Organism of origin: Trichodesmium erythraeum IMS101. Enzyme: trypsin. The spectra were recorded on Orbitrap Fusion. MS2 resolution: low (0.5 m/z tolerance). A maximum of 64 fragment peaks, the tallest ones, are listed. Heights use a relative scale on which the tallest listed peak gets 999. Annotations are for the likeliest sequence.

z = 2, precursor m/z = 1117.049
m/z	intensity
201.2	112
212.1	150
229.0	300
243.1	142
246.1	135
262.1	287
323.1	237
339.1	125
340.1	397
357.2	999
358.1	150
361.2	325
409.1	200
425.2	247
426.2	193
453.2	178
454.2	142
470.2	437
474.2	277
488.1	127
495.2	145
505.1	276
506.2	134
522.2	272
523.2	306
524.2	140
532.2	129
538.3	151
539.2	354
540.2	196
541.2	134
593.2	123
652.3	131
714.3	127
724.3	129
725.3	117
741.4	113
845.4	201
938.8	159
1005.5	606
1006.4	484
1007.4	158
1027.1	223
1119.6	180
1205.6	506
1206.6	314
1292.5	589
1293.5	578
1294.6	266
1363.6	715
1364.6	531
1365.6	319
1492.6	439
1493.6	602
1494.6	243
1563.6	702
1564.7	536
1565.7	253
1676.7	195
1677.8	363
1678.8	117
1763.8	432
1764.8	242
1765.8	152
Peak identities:
- y2, 262.1
- y3, 361.2
- y4, 474.2
- y7, 845.4
- y8, 1005.5
- y10, 1205.6
- y11, 1292.5
- y12, 1363.6
- y13, 1492.6
- y14, 1563.6
- y15, 1676.7
- y16, 1763.8
- y17^2, 938.8
- b2, 229.0
- b3, 357.2
- b4, 470.2
- b7, 741.4
- y6-NH3, 714.3
- b2-NH3, 212.1
- b3-H2O, 339.1
- b3-NH3, 340.1
- b4-NH3, 453.2
- b5-H2O, 539.2
- b6-H2O, 652.3
- b7-NH3, 724.3
- a2, 201.2
- b3+i, 358.1
- y8+i, 1006.4
- y10+i, 1206.6
- y11+i, 1293.5
- y12+i, 1364.6
- y14+i, 1564.7
- y16+i, 1764.8
Match: NNQLSLAEASSIC[Carbamidomethyl]NQEIVSR (near certain, 99%)
Modified residues: carbamidomethylation on C13; Chemical formula: C90H153N29O35S; Calculated mass: 2232.0805 Da; Matched intensity: 65%; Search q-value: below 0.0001; Species: Trichodesmium erythraeum; Neutral mass: 2232.083 Da; Order not fixed by the main ion series: S11-I12, N14-E16, S19-R20